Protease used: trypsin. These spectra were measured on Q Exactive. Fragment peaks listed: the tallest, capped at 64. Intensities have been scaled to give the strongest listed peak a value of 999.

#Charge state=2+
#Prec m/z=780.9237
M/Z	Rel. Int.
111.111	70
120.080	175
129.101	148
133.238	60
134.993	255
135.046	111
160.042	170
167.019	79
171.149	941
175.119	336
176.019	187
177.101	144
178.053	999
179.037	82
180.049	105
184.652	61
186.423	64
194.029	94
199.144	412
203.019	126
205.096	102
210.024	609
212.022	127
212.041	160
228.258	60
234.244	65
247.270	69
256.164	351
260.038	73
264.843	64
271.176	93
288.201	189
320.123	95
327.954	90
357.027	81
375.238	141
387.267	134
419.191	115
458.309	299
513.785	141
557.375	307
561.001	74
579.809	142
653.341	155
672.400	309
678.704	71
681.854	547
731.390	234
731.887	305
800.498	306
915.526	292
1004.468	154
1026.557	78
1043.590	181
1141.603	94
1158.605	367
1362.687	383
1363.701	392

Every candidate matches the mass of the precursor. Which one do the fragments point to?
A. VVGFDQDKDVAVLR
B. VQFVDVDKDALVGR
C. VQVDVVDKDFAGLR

Pick A, VVGFDQDKDVAVLR. b and y ions that find a matching peak: 18 for A, 2 for B and 3 for C.

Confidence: 99%
Peak identities: imm F at 120.080, a2 at 171.149, y1 at 175.119, internal GF-28 at 177.101, b2 at 199.144, internal GF at 205.096, b3 at 256.164, y2-17 at 271.176, y2 at 288.201, internal GFD at 320.123, y3 at 387.267, internal VGFD at 419.191, y4 at 458.309, y9-17^2 at 513.785, y5 at 557.375, y10^2 at 579.809, y11^2 at 653.341, y6 at 672.400, y12^2 at 681.854, y13^2 at 731.390, y13^2 M+1 at 731.887, y7 at 800.498, y8 at 915.526, b9 at 1004.468, y9-17 at 1026.557, y9 at 1043.590, y10-17 at 1141.603, y10 at 1158.605, y12 at 1362.687, y12 M+1 at 1363.701